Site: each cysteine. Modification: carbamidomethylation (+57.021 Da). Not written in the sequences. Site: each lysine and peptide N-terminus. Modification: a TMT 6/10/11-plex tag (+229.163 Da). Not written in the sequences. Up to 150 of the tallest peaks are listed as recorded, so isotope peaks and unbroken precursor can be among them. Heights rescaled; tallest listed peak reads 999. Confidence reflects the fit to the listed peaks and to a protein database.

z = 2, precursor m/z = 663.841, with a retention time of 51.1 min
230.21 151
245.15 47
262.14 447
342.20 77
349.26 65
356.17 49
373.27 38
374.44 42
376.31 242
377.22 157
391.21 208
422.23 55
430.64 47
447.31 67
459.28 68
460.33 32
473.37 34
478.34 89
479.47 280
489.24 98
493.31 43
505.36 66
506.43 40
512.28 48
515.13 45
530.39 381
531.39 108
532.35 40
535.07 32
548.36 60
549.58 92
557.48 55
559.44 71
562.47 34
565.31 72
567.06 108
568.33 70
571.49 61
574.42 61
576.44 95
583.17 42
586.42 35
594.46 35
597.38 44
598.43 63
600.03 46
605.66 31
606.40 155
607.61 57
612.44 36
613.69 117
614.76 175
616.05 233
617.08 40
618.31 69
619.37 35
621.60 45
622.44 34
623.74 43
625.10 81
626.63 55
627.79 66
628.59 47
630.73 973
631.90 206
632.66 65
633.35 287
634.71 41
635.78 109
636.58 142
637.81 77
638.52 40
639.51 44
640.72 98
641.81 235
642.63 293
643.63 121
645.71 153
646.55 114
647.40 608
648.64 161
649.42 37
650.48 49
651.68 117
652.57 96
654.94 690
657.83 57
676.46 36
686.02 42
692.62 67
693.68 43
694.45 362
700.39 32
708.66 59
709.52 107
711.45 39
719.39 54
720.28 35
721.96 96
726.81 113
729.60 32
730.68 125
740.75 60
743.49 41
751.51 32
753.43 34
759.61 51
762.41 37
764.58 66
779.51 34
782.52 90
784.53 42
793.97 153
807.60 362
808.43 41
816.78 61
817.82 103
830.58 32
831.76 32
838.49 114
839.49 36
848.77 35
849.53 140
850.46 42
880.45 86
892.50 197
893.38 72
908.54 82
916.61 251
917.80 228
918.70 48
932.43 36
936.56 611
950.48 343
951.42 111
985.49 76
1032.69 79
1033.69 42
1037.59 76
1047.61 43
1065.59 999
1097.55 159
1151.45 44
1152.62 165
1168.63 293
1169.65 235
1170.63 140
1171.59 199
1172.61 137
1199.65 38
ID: FTSELEESR
Estimated confidence: firm, 99%
Also possible: none in contention
Mods: only the fixed ones; Formula: C54[13C]4H92N13[15N]O21; Monoisotopic mass: 1325.6666 Da; Measured neutral mass: 1325.667 Da; Residues the ladder does not order: none
Fragment ions:
m/z 1065.59: b7+
m/z 654.94: p-H2O++
m/z 936.56: b6+
m/z 262.14: y2+
m/z 694.45: b4+
m/z 807.60: b5+
m/z 950.48: y8+
m/z 633.35: y5+
m/z 391.21: y3+
m/z 1152.62: b8+
m/z 849.53: y7+
m/z 951.42: y8+ iso1
m/z 478.34: b2+
m/z 908.54: a6+
m/z 565.31: b3+
m/z 349.26: a1+
m/z 245.15: y2-NH3+
m/z 1047.61: b7-H2O+
m/z 850.46: y7+ iso1
m/z 808.43: b5+ iso1
m/z 762.41: y6+
m/z 932.43: y8-H2O+
m/z 676.46: b4-H2O+

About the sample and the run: Sample: Homo sapiens. Recorded for this sample: run type: fraction series; strain: Jurkat; material: cells; health: T-cell acute lymphoblastic leukemia cell line; time: 4 hours; tmt channels: vehicle (DMSO) x3, ALV1 1 µM, ALV2 1 µM; fraction: 8. Proteins were cut into peptides with trypsin. MS/MS on Orbitrap Fusion Lumos, fragmentation by CID. Expect fragment mass errors of up to 0.5 m/z.